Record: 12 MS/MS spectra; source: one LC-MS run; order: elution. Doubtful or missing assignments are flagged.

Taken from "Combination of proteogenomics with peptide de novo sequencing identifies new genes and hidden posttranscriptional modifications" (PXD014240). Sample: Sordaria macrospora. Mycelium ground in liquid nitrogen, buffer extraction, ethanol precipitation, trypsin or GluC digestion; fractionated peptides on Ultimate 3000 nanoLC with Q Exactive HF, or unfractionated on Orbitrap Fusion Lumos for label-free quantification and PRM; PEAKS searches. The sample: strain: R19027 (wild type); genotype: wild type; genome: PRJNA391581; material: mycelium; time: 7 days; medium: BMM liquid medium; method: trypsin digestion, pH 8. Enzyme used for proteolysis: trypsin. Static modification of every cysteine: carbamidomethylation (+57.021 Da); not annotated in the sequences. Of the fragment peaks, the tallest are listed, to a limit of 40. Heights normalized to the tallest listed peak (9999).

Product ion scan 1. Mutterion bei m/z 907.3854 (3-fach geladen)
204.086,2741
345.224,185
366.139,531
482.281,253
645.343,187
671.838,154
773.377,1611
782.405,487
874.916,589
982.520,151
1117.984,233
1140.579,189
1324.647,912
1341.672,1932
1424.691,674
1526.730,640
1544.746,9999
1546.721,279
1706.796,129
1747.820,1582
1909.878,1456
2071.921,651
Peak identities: y3 at 345.224 | y4 at 482.281 | y5 at 645.343 | y6 at 782.405 | y8 at 982.520 | y10 at 1140.579 | ox HexNAc at 204.086 | ox HexHexNAc at 366.139 | Y0 at 1341.672 | Y1 at 1544.746 | Y2 at 1747.820 | Y3 at 1909.878 | Y4 at 2071.921
ID: SN[Glycan:HexNAc2Hex6]GTSIHYHGLR
ID confidence: fairly high

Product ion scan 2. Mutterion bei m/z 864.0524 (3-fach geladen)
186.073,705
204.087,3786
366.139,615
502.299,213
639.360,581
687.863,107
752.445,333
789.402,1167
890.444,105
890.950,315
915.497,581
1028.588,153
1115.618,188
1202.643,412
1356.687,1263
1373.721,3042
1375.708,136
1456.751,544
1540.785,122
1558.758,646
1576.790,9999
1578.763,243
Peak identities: y4 at 502.299 | y5 at 639.360 | y6 at 752.445 | y7 at 915.497 | y8 at 1028.588 | y9 at 1115.618 | y10 at 1202.643 | ox HexNAc-H2O at 186.073 | ox HexNAc at 204.087 | ox HexHexNAc at 366.139 | Y2^2 at 890.444 | Y0 at 1373.721 | Y1 at 1576.790
ID: GN[Glycan:HexNAc2Hex5]SSLYLHQNIK
ID confidence: fairly high

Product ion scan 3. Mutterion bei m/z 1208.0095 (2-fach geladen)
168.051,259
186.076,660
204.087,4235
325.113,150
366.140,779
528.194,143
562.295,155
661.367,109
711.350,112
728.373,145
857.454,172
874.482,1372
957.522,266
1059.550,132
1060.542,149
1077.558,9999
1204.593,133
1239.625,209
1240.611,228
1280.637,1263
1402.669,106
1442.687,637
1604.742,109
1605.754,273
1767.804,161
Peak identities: y4 at 562.295 | y5 at 661.367 | b6 at 728.373 | b6-17 at 711.350 | ox HexNAc-H2O at 186.076 | ox HexNAc at 204.087 | ox HexHexNAc at 366.140 | ox Hex2HexNAc at 528.194 | Y0 at 874.482 | Y1 at 1077.558 | Y2 at 1280.637 | Y3 at 1442.687 | Y4 at 1604.742
ID: VN[Glycan:HexNAc2Hex7]VTQWK
ID confidence: fairly high

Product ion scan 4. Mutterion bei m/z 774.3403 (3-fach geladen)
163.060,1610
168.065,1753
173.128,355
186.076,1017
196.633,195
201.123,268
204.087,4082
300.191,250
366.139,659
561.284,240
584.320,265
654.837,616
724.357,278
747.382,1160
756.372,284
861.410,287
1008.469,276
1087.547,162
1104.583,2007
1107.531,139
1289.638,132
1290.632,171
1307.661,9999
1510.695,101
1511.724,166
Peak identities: b2 at 201.123 | b3 at 300.191 | b5 at 584.320 | b6 at 747.382 | a2 at 173.128 | ox HexNAc-2H2O at 168.065 | ox HexNAc-H2O at 186.076 | ox HexNAc at 204.087 | ox HexHexNAc at 366.139 | Y0 at 1104.583 | Y1 at 1307.661
ID: SIVFHYPN[Glycan:HexNAc2Hex5]K
ID confidence: fairly high

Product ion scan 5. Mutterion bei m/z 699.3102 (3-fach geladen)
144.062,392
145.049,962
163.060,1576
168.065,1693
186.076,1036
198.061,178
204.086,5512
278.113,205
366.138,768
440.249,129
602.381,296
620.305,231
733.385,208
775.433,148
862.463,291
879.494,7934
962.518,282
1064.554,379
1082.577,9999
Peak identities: y5 at 602.381 | b2 at 278.113 | b5 at 620.305 | b6 at 733.385 | ox HexNAc-2H2O at 168.065 | ox HexNAc-H2O at 186.076 | ox HexNAc at 204.086 | ox HexHexNAc at 366.138 | Y0^2 at 440.249 | Y0 at 879.494 | Y1 at 1082.577
ID: N[Glycan:HexNAc2Hex5]YTQLLK
ID confidence: fairly high

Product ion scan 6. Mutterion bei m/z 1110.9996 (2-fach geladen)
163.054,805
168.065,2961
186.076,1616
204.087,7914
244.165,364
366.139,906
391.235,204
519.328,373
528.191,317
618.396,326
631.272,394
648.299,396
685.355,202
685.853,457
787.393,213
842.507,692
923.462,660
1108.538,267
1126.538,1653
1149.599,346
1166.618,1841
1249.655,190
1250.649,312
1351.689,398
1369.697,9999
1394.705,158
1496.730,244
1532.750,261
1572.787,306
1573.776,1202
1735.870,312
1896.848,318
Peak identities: y2 at 244.165 | y3 at 391.235 | y4 at 519.328 | y5 at 618.396 | b6 at 648.299 | b8 at 923.462 | b6-17 at 631.272 | ox HexNAc-2H2O at 168.065 | ox HexNAc-H2O at 186.076 | ox HexNAc at 204.087 | ox HexHexNAc at 366.139 | ox Hex2HexNAc at 528.191 | Y1^2 at 685.355 | Y0 at 1166.618 | Y1 at 1369.697 | Y2 at 1572.787
ID: GN[Glycan:HexNAc2Hex4]FTEVKFPK
ID confidence: fairly high

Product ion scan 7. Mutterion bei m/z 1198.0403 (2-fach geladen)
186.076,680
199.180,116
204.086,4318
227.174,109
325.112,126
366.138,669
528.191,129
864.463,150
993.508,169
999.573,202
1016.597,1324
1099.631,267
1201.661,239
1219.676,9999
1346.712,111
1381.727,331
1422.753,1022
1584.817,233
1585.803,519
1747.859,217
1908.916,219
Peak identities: nothing assigned
ID: not identified

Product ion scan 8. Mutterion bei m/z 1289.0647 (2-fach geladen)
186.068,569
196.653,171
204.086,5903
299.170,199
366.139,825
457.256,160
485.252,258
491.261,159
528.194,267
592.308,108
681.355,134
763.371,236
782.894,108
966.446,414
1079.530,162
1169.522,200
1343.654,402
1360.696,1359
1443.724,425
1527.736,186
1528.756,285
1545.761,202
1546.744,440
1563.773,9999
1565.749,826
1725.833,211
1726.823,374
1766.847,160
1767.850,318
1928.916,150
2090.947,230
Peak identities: y4 at 491.261 | y5 at 592.308 | y7 at 763.371 | b3 at 299.170 | b4 at 485.252 | a4 at 457.256 | ox HexNAc at 204.086 | ox HexHexNAc at 366.139 | ox Hex2HexNAc at 528.194 | Y0 at 1360.696 | Y1 at 1563.773 | Y2 at 1766.847 | Y3 at 1928.916 | Y4 at 2090.947 | Y2 isotope at 1767.850
ID: LANWIGN[Glycan:HexNAc2Hex5]TTTNR
ID confidence: fairly high

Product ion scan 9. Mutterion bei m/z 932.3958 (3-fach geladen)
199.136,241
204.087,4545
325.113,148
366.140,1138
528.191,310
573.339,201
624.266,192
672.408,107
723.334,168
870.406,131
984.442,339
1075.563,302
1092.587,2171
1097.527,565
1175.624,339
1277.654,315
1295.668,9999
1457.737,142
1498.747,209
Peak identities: b5 at 573.339 | b6 at 672.408 | ox HexNAc at 204.087 | ox HexHexNAc at 366.140 | ox Hex2HexNAc at 528.191 | Y0 at 1092.587 | Y1 at 1295.668 | Y2 at 1498.747
ID: VVINFVCN[Glycan:HexNAc2Hex8]K
ID confidence: fairly high

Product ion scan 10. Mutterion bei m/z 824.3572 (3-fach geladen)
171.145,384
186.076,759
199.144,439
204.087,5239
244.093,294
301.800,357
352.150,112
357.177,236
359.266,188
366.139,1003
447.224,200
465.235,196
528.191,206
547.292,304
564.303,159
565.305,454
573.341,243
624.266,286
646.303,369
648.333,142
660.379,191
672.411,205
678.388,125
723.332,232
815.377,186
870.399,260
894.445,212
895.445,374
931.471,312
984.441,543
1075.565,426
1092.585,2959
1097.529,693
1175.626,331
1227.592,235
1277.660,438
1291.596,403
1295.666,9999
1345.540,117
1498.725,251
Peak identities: y7 at 894.445 | b2 at 199.144 | b5 at 573.341 | b6 at 672.411 | ox HexNAc-H2O at 186.076 | ox HexNAc at 204.087 | ox HexHexNAc at 366.139 | ox Hex2HexNAc at 528.191 | Y1^2 at 648.333 | Y0 at 1092.585 | Y1 at 1295.666 | Y2 at 1498.725
ID: VVINFVCN[Glycan:HexNAc2Hex6]K
ID confidence: fairly high

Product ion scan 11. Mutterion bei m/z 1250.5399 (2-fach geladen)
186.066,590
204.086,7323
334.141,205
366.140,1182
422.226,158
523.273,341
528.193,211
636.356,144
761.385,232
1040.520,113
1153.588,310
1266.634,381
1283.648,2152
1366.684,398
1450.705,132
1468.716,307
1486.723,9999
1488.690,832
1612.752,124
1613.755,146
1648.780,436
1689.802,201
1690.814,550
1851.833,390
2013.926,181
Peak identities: y4 at 422.226 | y5 at 523.273 | y6 at 636.356 | b3 at 334.141 | b7 at 761.385 | ox HexNAc at 204.086 | ox HexHexNAc at 366.140 | ox Hex2HexNAc at 528.193 | Y0 at 1283.648 | Y1 at 1486.723 | Y2 at 1689.802 | Y4 at 2013.926
ID: AFDISN[Glycan:HexNAc2Hex5]LTSSTK
ID confidence: fairly high

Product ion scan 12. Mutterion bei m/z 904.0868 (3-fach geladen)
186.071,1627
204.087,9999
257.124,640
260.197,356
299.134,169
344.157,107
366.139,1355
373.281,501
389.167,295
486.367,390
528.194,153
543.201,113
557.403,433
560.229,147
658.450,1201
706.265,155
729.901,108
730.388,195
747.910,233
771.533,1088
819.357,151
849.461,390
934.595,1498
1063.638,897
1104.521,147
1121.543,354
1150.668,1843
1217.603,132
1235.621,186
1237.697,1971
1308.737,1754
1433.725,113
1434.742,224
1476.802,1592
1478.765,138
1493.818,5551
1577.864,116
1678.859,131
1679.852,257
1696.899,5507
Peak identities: y2 at 260.197 | y3 at 373.281 | y4 at 486.367 | y5 at 557.403 | y6 at 658.450 | y7 at 771.533 | y8 at 934.595 | y9 at 1063.638 | y10 at 1150.668 | y11 at 1237.697 | y12 at 1308.737 | b3 at 257.124 | b4 at 344.157 | b6 at 560.229 | b11 at 1121.543 | b6-17 at 543.201 | b7-17 at 706.265 | b8-17 at 819.357 | b11-17 at 1104.521 | b12-17 at 1217.603 | ox HexNAc at 204.087 | ox HexHexNAc at 366.139 | ox Hex2HexNAc at 528.194 | Y0 at 1493.818 | Y1 at 1696.899
ID: AN[Glycan:HexNAc2Hex5]ASSEYLTALLIK
ID confidence: fairly high